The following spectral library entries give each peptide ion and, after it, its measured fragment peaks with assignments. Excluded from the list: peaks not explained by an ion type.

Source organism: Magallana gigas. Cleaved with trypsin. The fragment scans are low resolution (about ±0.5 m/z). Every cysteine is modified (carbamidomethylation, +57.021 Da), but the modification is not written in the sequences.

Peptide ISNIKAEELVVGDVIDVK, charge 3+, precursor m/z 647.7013
361.35;13 y3
474.33;8 y4
499.93;20 b9²⁺
549.37;98 b10²⁺
599.05;100 b11²⁺
627.43;25 b6
688.43;19 y6
734.32;15 b14²⁺
745.42;94 y7
746.47;36 y7+i
791.09;48 b15²⁺
844.47;54 y8
845.43;18 y8+i
848.69;26 b16²⁺
898.12;34 b17²⁺
998.49;15 b9
1097.55;14 b10
1098.62;10 b10+i
Confidence in the match: 99%

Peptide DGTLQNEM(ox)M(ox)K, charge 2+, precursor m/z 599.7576
256.20;6 b3-H2O
274.21;7 b3
294.30;3 y2
359.34;3 a4
369.32;10 b4-H2O
387.34;3 b4
441.30;11 y3
463.42;12 y7²⁺
497.33;6 b5-H2O
504.96;11 y8-H2O²⁺
513.95;11 y8²⁺
515.32;9 b5
570.35;10 y4
590.57;100 p-H2O²⁺
684.33;36 y5
685.48;13 y5+i
758.39;3 b7
794.39;4 y6-H2O
795.37;6 y6-NH3
812.35;28 y6
813.49;9 y6+i
925.49;8 y7
926.47;3 y7+i
Confidence in the match: 99%

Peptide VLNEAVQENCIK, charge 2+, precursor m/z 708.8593
327.31;5 b3
420.34;10 y3
456.32;10 b4
510.29;10 b5-NH3
527.31;21 b5
528.32;6 b5+i
534.25;36 y4
535.26;6 y4+i
598.42;5 a6
602.97;43 y10²⁺
609.37;26 b6-NH3
610.36;6 b6-NH3+i
626.42;34 b6
627.40;10 b6+i
659.65;11 y11²⁺
663.39;42 y5
664.41;21 y5+i
699.58;49 p-H2O²⁺
737.51;5 b7-NH3
754.50;12 b7
755.43;7 b7+i
774.43;15 y6-NH3
791.40;100 y6
792.40;27 y6+i
866.49;8 b8-NH3
873.52;9 y7-NH3
883.49;17 b8
884.54;6 b8+i
890.48;62 y7
891.53;20 y7+i
944.46;5 y8-NH3
961.49;39 y8
962.50;16 y8+i
997.48;5 b9
1090.56;11 y9
1091.54;5 y9+i
1157.55;5 b10
1204.58;19 y10
1205.64;10 y10+i
1253.61;5 b11-NH3
1270.63;15 b11
1271.59;9 b11+i
Confidence in the match: 99%

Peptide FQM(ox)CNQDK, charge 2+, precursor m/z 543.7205
259.19;10 b2-NH3
262.25;6 y2
276.19;34 b2
390.31;5 y3
423.34;8 b3
461.49;13 y7-H2O²⁺
470.37;26 y7²⁺
486.35;6 y4-H2O
504.33;13 y4
505.41;4 y4+i
534.41;72 p-H2O²⁺
583.25;4 b4
664.31;31 y5
665.26;9 y5+i
811.33;100 y6
812.31;39 y6+i
825.42;8 b6
940.44;6 b7
Confidence in the match: 99%